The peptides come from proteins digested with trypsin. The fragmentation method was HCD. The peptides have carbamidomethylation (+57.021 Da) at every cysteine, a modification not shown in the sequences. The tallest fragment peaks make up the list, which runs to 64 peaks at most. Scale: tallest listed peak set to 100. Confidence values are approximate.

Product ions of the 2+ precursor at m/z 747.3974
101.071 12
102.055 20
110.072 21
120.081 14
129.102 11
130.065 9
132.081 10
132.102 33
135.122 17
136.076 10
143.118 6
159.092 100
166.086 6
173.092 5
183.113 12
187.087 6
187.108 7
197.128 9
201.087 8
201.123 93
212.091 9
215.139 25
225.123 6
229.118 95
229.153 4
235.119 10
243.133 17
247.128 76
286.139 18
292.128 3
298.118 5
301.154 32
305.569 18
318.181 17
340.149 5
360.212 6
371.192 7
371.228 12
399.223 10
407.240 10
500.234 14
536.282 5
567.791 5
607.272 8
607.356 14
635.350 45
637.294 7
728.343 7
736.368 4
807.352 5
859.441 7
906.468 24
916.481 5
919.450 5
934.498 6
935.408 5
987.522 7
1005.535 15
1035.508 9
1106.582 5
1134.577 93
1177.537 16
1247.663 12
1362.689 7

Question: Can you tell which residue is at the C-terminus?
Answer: Leucine or isoleucine (L/I)

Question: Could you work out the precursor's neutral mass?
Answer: 1492.780 Da, from (m/z − 1.00728) × 2.

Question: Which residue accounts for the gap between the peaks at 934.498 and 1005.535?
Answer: Difference 71.037, in line with alanine (A) (residue mass 71.037).

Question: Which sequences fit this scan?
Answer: VEGIVHPTTAEIDL (98%)

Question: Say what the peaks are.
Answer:
mz,ion
102.055,imm. E
110.072,imm. H
132.102,y1
173.092,internal TA
201.087,internal AE
201.123,a2
215.139,internal EI-CO
225.123,internal EI-H2O
229.118,b2
235.119,internal HP
243.133,internal EI
247.128,y2
286.139,b3
360.212,y3
371.192,internal PTTA
371.228,a4
399.223,b4
407.240,internal GIVH
500.234,internal PTTAE
567.791,b11++
607.356,a6
635.350,b6
859.441,y8
916.481,b9-H2O
934.498,b9
987.522,b10-H2O
1005.535,b10
1106.582,a11
1134.577,b11
1247.663,b12
1362.689,b13

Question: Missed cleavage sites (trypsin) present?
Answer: Count: 0.